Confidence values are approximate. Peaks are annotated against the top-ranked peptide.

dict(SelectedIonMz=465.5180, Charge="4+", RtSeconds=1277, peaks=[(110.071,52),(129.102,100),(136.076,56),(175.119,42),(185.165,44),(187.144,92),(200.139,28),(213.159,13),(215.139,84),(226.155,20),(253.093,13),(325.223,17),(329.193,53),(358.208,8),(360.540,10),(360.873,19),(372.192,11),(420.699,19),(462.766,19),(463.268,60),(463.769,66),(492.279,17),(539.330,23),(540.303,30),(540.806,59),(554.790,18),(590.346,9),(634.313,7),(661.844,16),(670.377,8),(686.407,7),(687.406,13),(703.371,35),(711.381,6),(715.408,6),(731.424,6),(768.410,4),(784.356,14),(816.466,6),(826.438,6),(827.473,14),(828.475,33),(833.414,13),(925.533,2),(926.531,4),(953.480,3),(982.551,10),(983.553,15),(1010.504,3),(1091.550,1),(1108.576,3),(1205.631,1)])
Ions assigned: 175.119 = y1 +R; 329.193 = y3 +PG; 539.330 = y5 +PL; 1010.504 = y9; 661.844 = y12++ +PSK; 711.381 = y13++ +V; 213.159 = b2 +VI; 185.165 = a2
Candidate peptides:
#1 VIPKVPSKNQNDPLPGR - confident, 99%
PTMs: none
Monoisotopic mass: 1858.0425 Da
Error: +0.2 ppm
Explained intensity: 16%
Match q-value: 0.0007
Protein: Cold shock domain-containing protein E1 (CSDE1, O75534)
Location: 270-286
Protein's organism: Homo sapiens
Stretches of unproven order: V1-I2, P3-K4, P6-K8, N9-D12, P13-L14, P15-G16

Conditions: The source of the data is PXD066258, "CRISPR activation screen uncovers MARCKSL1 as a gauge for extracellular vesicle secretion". The sample analysed here came from Homo sapiens. Enzyme used for proteolysis: trypsin. Fragment ions were generated by HCD.